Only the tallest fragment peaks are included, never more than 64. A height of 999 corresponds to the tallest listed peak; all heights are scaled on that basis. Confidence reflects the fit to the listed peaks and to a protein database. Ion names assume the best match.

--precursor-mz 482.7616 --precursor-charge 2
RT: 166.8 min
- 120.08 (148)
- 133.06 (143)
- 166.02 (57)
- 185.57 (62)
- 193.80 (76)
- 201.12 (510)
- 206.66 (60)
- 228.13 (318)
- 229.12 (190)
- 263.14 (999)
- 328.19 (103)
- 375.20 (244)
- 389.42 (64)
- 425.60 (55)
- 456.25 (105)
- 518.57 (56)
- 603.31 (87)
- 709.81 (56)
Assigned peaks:
* 120.08 = imm F
* 201.12 = a2
* 228.13 = int(VQ)
* 229.12 = b2
* 263.14 = y2
* 328.19 = b3
* 375.20 = int(VQF)
* 456.25 = b4
* 603.31 = b5
Suggested sequence: DIVQFVPF (0.99)
Molecular formula: C48H69N9O12 | Intensity explained: 81% | Bond coverage: 5 of 7

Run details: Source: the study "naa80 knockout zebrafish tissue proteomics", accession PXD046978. Species: Danio rerio. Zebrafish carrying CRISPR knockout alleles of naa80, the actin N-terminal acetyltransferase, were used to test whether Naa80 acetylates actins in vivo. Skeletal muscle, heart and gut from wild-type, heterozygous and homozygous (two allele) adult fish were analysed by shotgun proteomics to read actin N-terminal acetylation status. Experimental condition: material: gut; genotype: wild type. Cleaved with trypsin. Fragmentation: HCD; instrument: Orbitrap Exploris 480.